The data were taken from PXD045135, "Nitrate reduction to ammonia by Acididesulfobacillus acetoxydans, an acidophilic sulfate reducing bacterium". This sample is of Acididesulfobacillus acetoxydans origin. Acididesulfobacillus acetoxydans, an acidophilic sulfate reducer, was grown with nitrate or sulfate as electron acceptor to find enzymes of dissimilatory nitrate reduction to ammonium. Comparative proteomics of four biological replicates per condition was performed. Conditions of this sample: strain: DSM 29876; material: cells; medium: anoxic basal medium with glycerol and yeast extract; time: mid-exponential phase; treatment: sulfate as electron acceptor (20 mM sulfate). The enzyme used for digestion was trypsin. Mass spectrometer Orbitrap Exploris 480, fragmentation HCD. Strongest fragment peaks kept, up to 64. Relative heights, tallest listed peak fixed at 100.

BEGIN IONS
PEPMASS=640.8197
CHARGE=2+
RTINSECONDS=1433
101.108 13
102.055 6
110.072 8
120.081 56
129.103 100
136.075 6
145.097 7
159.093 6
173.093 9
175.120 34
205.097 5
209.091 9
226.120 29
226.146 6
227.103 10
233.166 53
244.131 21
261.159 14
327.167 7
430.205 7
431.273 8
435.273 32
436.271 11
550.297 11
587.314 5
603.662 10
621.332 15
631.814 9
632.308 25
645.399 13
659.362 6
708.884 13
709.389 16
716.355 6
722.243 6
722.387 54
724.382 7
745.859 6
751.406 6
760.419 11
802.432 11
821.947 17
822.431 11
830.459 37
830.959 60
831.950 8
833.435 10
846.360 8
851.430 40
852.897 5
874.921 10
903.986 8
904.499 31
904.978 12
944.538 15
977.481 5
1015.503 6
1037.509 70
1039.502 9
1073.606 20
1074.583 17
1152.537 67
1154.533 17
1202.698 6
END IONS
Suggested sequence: KDWETADFIR (high)
Modifications: none
Calculated monoisotopic mass: 1279.6197 Da
Share of listed intensity explained: 51%
Bonds covered: 8 of 9
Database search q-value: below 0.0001
Protein match: Cysteine--tRNA ligase (cysS, A0A8S0WEF5)
Order not fixed by the main ion series: F8-I9
Assignments:
- 1037.509: y8
- 1152.537: y9
- 120.081: immonium F
- 722.387: y6
- 233.166: internal FI-28
- 851.430: y7
- 175.120: y1
- 435.273: y3
- 226.120: b2-18
- 632.308: p-17^2+
- 244.131: b2
- 621.332: y5
- 261.159: internal FI
- 101.108: a1
- 550.297: y4
- 227.103: b2-17
- 631.814: p-18^2+
- 173.093: internal TA
- 846.360: b7
- 430.205: b3
- 145.097: internal TA-28
- 159.093: immonium W
- 102.055: immonium E